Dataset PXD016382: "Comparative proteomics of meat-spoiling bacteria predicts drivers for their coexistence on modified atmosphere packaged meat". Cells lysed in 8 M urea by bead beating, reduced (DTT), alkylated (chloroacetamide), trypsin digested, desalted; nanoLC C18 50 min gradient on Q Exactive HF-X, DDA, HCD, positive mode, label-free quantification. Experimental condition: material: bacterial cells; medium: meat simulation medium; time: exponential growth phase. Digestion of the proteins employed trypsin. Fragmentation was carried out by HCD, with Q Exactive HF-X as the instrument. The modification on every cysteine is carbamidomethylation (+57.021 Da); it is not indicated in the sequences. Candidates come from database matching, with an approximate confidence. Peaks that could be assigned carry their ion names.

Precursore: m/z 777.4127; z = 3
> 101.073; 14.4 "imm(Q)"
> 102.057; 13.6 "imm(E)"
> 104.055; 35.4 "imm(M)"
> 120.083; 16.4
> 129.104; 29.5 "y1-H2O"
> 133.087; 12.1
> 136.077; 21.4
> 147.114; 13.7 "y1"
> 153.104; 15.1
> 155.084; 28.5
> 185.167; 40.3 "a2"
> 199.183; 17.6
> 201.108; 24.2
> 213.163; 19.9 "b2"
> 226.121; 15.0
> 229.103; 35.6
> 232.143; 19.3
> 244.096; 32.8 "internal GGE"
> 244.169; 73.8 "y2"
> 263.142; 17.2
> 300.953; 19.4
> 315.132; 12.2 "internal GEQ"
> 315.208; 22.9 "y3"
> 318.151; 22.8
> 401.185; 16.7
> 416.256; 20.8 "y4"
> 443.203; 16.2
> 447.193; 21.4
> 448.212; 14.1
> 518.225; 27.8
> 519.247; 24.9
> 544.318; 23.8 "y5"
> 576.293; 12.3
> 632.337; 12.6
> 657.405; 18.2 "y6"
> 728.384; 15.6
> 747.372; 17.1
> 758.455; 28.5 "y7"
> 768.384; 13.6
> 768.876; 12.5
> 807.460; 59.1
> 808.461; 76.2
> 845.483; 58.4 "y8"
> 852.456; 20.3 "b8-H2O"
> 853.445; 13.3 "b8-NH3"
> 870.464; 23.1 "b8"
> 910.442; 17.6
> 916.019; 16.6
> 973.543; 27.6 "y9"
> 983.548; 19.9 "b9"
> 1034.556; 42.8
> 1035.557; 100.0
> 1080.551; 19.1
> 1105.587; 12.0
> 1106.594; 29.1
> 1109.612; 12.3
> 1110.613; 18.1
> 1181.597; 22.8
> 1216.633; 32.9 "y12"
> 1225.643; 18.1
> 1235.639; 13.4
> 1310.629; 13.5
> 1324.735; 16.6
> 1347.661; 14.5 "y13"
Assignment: IVNEELTALMGGEQSTIQTAPK
Assignment confidence: 99%
Close rivals: none in contention
Chemical formula: C99H168N26O36S
Monoisotopic mass: 2329.1835 Da
Precursor mass error: +14.0 ppm
Bond coverage: 13 of 21
Measured neutral mass: 2329.216 Da
Residues whose order the peaks leave open: I1-V2, N3-A8, G11-E13